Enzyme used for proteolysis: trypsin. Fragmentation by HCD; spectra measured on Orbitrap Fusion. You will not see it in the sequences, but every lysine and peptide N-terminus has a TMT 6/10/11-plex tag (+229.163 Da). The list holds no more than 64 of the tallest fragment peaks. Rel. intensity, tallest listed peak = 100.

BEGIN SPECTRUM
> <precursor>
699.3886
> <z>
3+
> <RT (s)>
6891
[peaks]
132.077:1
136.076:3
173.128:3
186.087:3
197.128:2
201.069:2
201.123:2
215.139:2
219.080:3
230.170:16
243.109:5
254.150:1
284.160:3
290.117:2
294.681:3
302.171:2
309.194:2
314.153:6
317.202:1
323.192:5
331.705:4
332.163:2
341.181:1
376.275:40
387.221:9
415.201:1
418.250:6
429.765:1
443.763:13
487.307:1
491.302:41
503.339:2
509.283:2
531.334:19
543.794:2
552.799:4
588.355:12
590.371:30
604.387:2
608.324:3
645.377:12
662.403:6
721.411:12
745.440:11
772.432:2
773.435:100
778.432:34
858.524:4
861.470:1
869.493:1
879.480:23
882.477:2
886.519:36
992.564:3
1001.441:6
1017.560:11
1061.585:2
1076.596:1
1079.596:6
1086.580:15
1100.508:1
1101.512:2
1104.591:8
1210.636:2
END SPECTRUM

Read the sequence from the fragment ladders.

Precursor neutral mass is 2095.144 Da (m/z 699.3886, charge state 3+).

y ions: C-terminus first, starting mass water plus a proton (19.018):
y1 376.275: +357.257 = K(+229.16)
y2 491.302: +115.027 = D
y3 590.371: +99.069 = V
y4 721.411: +131.040 = M
y5 778.432: +57.021 = G
y6 879.480: +101.048 = T
y7 992.564: +113.084 = L/I
y8 1079.596: +87.032 = S
y9 1210.636: +131.040 = M
Gap from the last y ion to MH+: 885.52 = a gap of unknown composition

The b-ion series, read from the N-terminus, with a start of 1.007 (one proton):
b1 317.202: +316.195 = S with the terminal +229.16
b2 418.250: +101.048 = T
b3 531.334: +113.084 = L/I
b4 588.355: +57.021 = G
b5 645.377: +57.022 = G
b6 773.435: +128.058 = Q
b7 886.519: +113.084 = L/I
b8 1017.560: +131.041 = M
b9 1104.591: +87.031 = S

Spectrum assigned to STIGGQIMSLTGMVDK (calc. 2095.142 Da). Note that the steps do not separate L from I.

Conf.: 0.99
Annotated peaks:
- int(SL-CO), 173.128
- int(GQ), 186.087
- int(TI-H2O), 197.128
- int(MS-H2O), 201.069
- int(SL), 201.123
- int(TI), 215.139
- int(MS), 219.080
- tag ion, 230.170
- int(GGQ), 243.109
- int(SLT-H2O), 284.160
- int(TGM), 290.117
- int(SLT), 302.171
- int(IMS-H2O), 314.153
- b1, 317.202
- int(IMS), 332.163
- y1, 376.275
- b2, 418.250
- y2, 491.302
- a3, 503.339
- b3, 531.334
- b4, 588.355
- y3, 590.371
- b5, 645.377
- y4, 721.411
- a6, 745.440
- b6, 773.435
- y5, 778.432
- a7, 858.524
- y6-H2O, 861.470
- b7-NH3, 869.493
- y6, 879.480
- b7, 886.519
- y7, 992.564
- b8, 1017.560
- y8-H2O, 1061.585
- a9, 1076.596
- y8, 1079.596
- b9-H2O, 1086.580
- b9, 1104.591
- y9, 1210.636
Further peaks fit a co-eluting peptide: TNYYDDVIDYIDK, charge 3, m/z 699.03; its peaks: y3 604.387, b3 608.324, y5 882.477, b6 1001.441, b7 1100.508